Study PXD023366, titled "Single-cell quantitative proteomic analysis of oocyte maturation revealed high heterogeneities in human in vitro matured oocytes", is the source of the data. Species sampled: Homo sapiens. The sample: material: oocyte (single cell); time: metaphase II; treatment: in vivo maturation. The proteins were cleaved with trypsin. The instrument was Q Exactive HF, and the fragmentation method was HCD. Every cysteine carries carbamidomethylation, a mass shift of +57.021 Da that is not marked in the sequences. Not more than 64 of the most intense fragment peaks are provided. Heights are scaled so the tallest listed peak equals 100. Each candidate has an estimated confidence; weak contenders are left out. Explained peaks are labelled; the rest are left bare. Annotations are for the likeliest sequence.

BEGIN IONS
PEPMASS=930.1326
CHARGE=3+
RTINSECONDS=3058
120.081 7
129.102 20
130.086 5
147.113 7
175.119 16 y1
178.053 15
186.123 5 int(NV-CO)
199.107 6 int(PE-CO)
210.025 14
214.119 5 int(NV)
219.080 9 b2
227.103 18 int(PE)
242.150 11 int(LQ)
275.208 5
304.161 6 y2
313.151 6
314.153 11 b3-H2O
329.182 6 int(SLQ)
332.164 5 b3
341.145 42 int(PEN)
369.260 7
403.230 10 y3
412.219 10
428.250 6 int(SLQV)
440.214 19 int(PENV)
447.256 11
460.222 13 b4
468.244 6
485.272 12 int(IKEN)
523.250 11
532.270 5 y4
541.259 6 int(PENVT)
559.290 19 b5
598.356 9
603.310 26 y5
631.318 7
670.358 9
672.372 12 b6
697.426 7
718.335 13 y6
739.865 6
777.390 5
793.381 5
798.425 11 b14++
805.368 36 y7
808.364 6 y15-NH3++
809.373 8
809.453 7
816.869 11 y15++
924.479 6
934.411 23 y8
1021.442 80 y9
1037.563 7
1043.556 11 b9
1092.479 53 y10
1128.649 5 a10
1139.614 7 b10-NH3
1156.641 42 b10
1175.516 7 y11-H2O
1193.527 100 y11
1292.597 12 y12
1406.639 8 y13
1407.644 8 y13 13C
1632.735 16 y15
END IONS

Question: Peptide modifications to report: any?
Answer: Negative.

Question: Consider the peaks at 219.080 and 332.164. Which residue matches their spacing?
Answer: The gap amounts to 113.084; the matching residue is leucine or isoleucine (L/I) at residue mass 113.084.

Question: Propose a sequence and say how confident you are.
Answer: MSLQVIKENLPENVTASESDAEVER - very strong, 99%

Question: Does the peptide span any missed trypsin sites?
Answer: Count: 1. Location: after K7.

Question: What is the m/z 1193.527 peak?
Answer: m/z 1193.527 = y11; the last 11 residues (TASESDAEVER), charge 1+.

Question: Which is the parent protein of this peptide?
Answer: NACHT, LRR and PYD domains-containing protein 2 (NLRP2, Q9NX02), residues 653 to 677.

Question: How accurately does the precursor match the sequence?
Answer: Error +5.8 ppm vs. calculated m/z 930.1272.